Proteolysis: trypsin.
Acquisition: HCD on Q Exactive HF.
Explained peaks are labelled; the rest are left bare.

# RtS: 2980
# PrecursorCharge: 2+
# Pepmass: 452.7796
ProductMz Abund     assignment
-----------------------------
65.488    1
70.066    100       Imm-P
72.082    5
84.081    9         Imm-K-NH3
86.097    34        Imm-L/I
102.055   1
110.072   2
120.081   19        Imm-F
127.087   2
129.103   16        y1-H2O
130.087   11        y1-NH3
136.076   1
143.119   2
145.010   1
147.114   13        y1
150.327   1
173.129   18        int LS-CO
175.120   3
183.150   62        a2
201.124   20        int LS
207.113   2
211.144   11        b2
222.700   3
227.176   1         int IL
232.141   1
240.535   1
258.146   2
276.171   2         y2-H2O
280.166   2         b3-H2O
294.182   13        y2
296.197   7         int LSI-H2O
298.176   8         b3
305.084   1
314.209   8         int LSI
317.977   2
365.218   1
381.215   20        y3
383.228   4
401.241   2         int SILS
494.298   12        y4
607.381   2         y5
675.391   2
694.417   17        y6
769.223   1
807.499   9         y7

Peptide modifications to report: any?
None.

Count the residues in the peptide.
The peptide has 8 residues.

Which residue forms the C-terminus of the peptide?
Lysine (K)

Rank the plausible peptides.
PLSILSFK
Confidence: good, 90%

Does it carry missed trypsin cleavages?
No missed cleavages.